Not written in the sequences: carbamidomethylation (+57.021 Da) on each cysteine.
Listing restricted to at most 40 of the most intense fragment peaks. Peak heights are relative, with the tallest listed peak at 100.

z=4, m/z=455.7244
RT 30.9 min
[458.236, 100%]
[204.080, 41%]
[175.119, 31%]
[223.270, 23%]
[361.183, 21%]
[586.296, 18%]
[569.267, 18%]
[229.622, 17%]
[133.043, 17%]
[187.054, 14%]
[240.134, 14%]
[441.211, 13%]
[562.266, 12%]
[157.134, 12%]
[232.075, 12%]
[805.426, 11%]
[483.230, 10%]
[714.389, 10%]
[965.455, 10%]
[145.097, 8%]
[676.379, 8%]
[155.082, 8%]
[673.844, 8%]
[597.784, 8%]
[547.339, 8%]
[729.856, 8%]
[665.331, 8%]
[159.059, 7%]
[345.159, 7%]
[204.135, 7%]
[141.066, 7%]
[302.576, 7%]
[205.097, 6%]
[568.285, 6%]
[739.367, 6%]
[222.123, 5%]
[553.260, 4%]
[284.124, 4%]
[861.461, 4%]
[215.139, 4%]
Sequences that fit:
* CAIEKENNFKQPGER | 99%
Precursor mass error: +0.1 ppm; Share of listed intensity explained: 65%; Bond coverage: 9 of 14; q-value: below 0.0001
Annotated peaks: 133.043 [a1], 155.082 [internal PG], 175.119 [y1], 204.080 [a2], 229.622 [y4++], 232.075 [b2], 284.124 [internal PGE], 345.159 [b3], 361.183 [y3], 441.211 [y4-NH3], 458.236 [y4], 568.285 [y5-H2O], 569.267 [y5-NH3], 586.296 [y5], 665.331 [y11-NH3++], 673.844 [y11++], 714.389 [y6], 729.856 [y12-NH3++], 861.461 [y7]

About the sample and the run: The biological source of the sample is Cajanus cajan. Recorded for this sample: material: leaf. Peptides were generated by digestion with trypsin. Instrument used: Q Exactive HF.